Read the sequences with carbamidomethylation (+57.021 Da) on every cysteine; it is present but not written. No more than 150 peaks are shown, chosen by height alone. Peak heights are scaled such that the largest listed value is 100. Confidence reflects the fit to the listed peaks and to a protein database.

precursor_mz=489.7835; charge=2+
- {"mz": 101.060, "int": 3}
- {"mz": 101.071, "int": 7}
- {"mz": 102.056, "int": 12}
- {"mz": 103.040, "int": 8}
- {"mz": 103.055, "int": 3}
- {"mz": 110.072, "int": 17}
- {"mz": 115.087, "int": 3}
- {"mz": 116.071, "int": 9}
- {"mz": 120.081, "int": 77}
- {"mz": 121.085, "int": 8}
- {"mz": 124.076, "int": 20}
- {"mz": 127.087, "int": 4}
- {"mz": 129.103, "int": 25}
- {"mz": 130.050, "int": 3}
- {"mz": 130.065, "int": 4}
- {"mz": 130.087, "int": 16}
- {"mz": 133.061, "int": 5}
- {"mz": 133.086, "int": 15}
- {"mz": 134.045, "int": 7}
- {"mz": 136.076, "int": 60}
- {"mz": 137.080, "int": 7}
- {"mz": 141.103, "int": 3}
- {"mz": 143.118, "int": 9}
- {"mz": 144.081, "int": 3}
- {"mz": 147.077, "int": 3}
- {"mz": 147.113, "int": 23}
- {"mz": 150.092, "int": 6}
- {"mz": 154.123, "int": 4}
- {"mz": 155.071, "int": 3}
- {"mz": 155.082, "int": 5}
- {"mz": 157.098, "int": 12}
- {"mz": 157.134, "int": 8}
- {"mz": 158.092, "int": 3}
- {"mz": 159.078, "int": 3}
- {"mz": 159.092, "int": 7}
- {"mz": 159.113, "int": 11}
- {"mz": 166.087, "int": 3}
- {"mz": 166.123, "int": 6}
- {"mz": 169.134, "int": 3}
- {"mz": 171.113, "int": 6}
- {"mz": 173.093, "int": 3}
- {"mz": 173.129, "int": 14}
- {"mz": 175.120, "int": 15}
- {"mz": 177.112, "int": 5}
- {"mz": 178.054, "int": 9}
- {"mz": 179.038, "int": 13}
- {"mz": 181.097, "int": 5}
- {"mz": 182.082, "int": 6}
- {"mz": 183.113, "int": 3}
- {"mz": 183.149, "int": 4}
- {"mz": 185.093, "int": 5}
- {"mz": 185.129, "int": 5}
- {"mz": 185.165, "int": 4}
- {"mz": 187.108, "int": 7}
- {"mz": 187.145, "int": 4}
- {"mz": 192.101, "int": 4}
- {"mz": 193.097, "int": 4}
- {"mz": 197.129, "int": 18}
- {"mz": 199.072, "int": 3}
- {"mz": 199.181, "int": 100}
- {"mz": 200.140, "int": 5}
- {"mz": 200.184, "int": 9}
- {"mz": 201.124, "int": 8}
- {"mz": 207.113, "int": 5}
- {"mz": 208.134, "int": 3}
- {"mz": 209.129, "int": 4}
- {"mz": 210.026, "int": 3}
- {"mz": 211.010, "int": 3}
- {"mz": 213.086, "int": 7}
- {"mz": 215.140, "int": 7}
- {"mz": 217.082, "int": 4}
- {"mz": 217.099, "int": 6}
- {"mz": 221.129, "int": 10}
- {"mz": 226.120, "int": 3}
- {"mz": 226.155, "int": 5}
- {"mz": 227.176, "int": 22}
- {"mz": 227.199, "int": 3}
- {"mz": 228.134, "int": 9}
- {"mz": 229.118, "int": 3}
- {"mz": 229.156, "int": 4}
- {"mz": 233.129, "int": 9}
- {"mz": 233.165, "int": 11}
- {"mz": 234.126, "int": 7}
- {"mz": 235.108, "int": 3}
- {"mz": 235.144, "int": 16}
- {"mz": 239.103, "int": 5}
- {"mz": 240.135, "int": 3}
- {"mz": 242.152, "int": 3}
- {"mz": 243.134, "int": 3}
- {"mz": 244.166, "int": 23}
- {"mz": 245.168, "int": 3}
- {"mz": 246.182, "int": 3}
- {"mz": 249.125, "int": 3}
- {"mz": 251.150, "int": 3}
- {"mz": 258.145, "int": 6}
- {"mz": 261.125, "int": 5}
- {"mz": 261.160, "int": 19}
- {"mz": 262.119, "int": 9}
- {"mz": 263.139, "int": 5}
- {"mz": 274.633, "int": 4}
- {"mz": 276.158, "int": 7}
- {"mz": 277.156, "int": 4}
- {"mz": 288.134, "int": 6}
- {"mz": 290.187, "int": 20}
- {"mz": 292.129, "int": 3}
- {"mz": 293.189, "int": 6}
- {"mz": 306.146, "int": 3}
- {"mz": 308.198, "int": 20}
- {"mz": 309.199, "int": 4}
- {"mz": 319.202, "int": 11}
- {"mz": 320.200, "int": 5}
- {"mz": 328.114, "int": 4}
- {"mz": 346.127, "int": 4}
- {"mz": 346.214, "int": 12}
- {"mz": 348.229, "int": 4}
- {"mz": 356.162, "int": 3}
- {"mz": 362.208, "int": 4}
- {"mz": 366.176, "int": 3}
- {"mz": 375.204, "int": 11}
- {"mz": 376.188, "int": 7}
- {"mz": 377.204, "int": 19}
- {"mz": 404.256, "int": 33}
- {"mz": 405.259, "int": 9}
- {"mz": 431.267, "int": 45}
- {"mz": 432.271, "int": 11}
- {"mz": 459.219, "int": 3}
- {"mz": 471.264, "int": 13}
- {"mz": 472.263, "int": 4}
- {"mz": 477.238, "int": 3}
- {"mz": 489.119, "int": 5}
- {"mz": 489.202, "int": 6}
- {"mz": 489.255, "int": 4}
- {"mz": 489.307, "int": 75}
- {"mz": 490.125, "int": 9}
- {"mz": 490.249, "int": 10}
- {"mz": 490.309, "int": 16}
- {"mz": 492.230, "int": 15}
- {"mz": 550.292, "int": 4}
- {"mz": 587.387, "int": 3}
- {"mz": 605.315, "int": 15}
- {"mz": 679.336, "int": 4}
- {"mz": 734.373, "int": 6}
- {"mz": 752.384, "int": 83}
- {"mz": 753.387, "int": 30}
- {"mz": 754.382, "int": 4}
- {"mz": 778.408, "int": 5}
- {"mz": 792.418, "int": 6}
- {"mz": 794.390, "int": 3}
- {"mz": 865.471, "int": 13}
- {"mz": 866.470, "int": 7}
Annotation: y1 +K = 147.113, y2 +E = 276.158, y3 +T = 377.204, y4 +D = 492.230, y5 +L = 605.315, y6 +F = 752.384, y7 +I = 865.471, b2 +II = 227.176, y1-H2O = 129.103, y1-NH3 = 130.087, y2-H2O = 258.145, y6-H2O = 734.373, a2 = 199.181, internal DTE-H2O = 328.114, internal DTE = 346.127, internal FLD = 376.188, internal FLDT = 477.238, imm E = 102.056, imm F = 120.081, imm F 13C = 121.085, a2 13C = 200.184, y6 13C = 753.387, y7 13C = 866.470
Best match: IIFLDTEK
Estimated confidence: 0.99
Precursor mass error: +9.3 ppm
Matched intensity: 33%
Backbone bonds with an ion: 7 of 7
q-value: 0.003
Neutral mass: 977.552 Da
Residues the ladder does not order: none

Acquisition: Protein cleavage by trypsin. Precursors were fragmented using HCD; instrument: Q Exactive.